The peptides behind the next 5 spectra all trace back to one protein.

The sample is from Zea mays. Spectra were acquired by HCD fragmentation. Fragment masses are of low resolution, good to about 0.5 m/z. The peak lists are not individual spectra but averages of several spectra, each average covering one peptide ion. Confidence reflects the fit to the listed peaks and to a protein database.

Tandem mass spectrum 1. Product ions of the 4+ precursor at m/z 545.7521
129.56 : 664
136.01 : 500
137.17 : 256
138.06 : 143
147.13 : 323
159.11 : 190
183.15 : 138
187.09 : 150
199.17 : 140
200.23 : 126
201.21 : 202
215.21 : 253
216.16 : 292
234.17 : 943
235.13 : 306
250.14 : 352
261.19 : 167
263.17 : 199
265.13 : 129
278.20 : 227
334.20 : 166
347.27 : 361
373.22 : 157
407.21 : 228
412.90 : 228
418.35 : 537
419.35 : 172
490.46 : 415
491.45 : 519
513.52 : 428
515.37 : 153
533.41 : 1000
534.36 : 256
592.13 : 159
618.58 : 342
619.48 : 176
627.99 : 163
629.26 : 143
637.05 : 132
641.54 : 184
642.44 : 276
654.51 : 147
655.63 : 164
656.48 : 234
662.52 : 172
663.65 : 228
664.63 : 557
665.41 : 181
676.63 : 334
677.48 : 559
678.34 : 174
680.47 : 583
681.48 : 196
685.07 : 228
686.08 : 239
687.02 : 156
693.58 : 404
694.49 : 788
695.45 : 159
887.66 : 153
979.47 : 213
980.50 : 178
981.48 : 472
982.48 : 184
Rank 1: NYEPHRC[+57.0215]WEDIFDAISK (99%)
Explained peaks: 147.13 -> y1 | 234.17 -> y2 | 347.27 -> y3 | 418.35 -> y4 | 533.41 -> y5 | 680.47 -> y6 | 887.66 -> y14²⁺ | 278.20 -> b2 | 407.21 -> b3 | 637.05 -> b9²⁺ | 694.49 -> b10²⁺ | 216.16 -> y2-H2O | 515.37 -> y5-H2O | 261.19 -> b2-NH3 | 627.99 -> b9-H2O²⁺ | 250.14 -> a2 | 136.01 -> Y immonium | 159.11 -> W immonium | 419.35 -> y4 13C | 534.36 -> y5 13C | 681.48 -> y6 13C

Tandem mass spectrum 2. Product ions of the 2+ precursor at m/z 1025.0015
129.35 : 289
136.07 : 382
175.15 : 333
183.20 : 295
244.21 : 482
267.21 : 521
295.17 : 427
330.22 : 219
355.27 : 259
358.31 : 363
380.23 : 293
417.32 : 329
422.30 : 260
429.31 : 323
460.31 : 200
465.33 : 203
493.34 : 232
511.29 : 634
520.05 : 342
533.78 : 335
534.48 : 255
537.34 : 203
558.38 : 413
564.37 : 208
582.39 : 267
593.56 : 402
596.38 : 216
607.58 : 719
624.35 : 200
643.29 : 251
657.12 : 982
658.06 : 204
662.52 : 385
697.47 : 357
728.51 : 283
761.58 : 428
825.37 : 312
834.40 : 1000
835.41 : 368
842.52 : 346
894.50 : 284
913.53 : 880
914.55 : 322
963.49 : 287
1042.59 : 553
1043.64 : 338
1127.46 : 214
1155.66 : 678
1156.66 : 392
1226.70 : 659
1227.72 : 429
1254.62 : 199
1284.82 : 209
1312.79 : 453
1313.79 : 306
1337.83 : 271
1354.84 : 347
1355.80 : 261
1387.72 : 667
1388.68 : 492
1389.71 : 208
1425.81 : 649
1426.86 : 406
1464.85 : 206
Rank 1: MYTDIAQALEANGIEANPK (99%)
Explained peaks: 244.21 -> y2 | 358.31 -> y3 | 429.31 -> y4 | 558.38 -> y5 | 728.51 -> y7 | 842.52 -> y8 | 913.53 -> y9 | 1042.59 -> y10 | 1155.66 -> y11 | 1226.70 -> y12 | 1354.84 -> y13 | 1425.81 -> y14 | 295.17 -> b2 | 511.29 -> b4 | 624.35 -> b5 | 894.50 -> b8 | 1337.83 -> y13-NH3 | 493.34 -> b4-H2O | 267.21 -> a2 | 596.38 -> a5 | 136.07 -> Y immonium | 914.55 -> y9 13C | 1043.64 -> y10 13C | 1156.66 -> y11 13C | 1227.72 -> y12 13C | 1355.80 -> y13 13C | 1426.86 -> y14 13C

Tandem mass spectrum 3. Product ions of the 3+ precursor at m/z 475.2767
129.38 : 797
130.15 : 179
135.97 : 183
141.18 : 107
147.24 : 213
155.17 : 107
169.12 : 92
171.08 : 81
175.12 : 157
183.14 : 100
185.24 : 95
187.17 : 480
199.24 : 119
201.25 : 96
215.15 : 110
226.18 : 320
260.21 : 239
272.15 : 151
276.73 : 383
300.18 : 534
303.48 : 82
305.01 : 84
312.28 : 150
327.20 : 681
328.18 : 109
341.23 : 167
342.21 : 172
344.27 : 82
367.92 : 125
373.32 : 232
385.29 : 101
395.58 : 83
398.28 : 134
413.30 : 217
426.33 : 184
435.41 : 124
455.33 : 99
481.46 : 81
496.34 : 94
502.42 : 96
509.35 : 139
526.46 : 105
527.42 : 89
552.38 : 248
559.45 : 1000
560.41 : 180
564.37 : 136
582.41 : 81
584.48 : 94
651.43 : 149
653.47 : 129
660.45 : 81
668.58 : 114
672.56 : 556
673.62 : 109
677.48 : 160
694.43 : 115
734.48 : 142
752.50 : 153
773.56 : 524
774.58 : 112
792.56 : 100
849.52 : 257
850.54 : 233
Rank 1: PKPGGDVTLGELLK (99%)
Explained peaks: 147.24 -> y1 | 260.21 -> y2 | 373.32 -> y3 | 187.17 -> y3²⁺ | 502.42 -> y4 | 559.45 -> y5 | 672.56 -> y6 | 773.56 -> y7 | 226.18 -> b2 | 552.38 -> b6 | 276.73 -> b6²⁺ | 651.43 -> b7 | 752.50 -> b8 | 526.46 -> b11²⁺ | 734.48 -> b8-H2O | 560.41 -> y5 13C | 673.62 -> y6 13C | 774.58 -> y7 13C

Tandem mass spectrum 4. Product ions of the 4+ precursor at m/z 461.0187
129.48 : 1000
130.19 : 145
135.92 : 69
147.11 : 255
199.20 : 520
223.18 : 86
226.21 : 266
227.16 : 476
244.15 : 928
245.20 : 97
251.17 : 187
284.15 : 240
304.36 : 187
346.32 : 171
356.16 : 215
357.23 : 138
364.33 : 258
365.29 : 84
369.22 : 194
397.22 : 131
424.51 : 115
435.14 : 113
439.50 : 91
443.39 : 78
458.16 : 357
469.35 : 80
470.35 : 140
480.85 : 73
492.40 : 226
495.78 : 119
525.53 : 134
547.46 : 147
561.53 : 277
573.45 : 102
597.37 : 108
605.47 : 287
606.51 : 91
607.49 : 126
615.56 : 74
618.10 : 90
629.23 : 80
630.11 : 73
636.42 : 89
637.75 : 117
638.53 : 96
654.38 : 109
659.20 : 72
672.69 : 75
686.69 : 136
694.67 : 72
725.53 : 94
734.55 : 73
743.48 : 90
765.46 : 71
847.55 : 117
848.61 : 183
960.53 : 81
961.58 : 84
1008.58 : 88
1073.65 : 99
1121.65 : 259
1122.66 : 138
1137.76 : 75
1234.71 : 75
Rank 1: PEGIKPEEIGALHLIPK (99%)
Explained peaks: 147.11 -> y1 | 244.15 -> y2 | 357.23 -> y3 | 470.35 -> y4 | 607.49 -> y5 | 304.36 -> y5²⁺ | 848.61 -> y8 | 961.58 -> y9 | 364.33 -> y10³⁺ | 659.20 -> y12²⁺ | 227.16 -> b2 | 284.15 -> b3 | 397.22 -> b4 | 1121.65 -> b11 | 561.53 -> b11²⁺ | 1234.71 -> b12 | 618.10 -> b12²⁺ | 686.69 -> b13²⁺ | 458.16 -> b13³⁺ | 226.21 -> y2-H2O | 1073.65 -> y10-NH3 | 199.20 -> a2 | 369.22 -> a4 | 1122.66 -> b11 13C

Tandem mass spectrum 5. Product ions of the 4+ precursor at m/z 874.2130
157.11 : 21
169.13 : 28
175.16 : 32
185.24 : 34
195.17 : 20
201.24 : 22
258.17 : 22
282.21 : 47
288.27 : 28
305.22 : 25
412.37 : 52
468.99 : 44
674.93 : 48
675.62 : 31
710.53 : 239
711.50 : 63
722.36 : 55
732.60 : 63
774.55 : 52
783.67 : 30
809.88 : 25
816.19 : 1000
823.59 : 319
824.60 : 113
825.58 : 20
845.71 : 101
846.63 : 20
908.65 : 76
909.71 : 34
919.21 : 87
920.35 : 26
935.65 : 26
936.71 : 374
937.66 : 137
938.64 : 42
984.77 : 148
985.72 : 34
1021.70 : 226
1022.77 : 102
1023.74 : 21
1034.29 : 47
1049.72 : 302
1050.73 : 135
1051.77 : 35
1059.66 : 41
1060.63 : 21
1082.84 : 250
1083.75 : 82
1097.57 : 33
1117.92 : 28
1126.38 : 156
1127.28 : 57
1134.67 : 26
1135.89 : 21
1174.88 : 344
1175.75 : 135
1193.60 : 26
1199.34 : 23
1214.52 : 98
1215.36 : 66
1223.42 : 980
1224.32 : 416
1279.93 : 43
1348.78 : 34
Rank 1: LRDLPDIIIPPSPVMFPEDRETWNVQLFR (99%)
Explained peaks: 175.16 -> y1 | 1348.78 -> y10 | 674.93 -> y10²⁺ | 732.60 -> y11²⁺ | 845.71 -> y13²⁺ | 919.21 -> y14²⁺ | 984.77 -> y15²⁺ | 1034.29 -> y16²⁺ | 1082.84 -> y17²⁺ | 1126.38 -> y18²⁺ | 1174.88 -> y19²⁺ | 1223.42 -> y20²⁺ | 816.19 -> y20³⁺ | 1279.93 -> y21²⁺ | 710.53 -> b6 | 823.59 -> b7 | 412.37 -> b7²⁺ | 936.71 -> b8 | 468.99 -> b8²⁺ | 1049.72 -> b9 | 305.22 -> y2-NH3 | 1021.70 -> a9 | 1214.52 -> y20-H2O²⁺ or y20-NH3²⁺ | 711.50 -> b6 13C | 824.60 -> b7 13C | 937.66 -> b8 13C | 1050.73 -> b9 13C

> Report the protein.
Phospholipase D alpha 1 (PLD1, Q43270).

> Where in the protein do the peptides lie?
NYEPHRCWEDIFDAISK (208-224), PKPGGDVTLGELLK (249-262), LRDLPDIIIPPSPVMFPEDRETWNVQLFR (442-470), PEGIKPEEIGALHLIPK (535-551), MYTDIAQALEANGIEANPK (600-618).

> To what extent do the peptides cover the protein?
96 of its 812 residues (12%).